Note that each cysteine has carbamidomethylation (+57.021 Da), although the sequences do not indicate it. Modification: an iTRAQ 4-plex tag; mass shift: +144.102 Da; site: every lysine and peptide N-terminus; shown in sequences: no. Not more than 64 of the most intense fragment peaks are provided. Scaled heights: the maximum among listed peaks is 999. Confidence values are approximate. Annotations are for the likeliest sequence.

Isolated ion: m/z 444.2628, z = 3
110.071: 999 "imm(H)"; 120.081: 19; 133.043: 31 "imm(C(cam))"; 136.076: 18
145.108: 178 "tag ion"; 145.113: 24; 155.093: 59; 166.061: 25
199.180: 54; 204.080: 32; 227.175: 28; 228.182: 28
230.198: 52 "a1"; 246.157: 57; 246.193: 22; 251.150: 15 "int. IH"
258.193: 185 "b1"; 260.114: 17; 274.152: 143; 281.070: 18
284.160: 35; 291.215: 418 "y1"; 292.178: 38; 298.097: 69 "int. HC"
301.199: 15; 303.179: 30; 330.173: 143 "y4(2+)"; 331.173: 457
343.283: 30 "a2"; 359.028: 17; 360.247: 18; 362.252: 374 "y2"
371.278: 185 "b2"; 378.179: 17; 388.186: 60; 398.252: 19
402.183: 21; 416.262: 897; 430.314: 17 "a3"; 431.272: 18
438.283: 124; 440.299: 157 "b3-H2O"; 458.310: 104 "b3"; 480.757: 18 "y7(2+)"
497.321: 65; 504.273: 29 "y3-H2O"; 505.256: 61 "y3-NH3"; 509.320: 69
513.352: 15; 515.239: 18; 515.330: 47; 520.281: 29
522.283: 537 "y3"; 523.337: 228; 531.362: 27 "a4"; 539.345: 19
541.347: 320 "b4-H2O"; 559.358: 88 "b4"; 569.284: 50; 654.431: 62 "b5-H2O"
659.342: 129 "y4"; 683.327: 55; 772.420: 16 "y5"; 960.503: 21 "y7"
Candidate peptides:
* LISTIHCAK | secure, 99%
Modifications: only the fixed ones
Monoisotopic mass: 1329.7682 Da
Share of listed intensity explained: 59%
Bond coverage: 8 of 8
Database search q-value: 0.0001
Source protein: Lysozyme-like protein 6 (Lyzl6, Q9DA11)
Residues: 106-114
Protein's organism: Mus musculus
Neutral mass: 1329.767 Da
Peptide ends: one end was not made by the enzyme

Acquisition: In terms of species, the sample is from Mus musculus. Sample conditions: material: sperm; itraq mix: Cmtm4 knockout and wild type. Digestion was done with trypsin. The measurements were made on Q Exactive.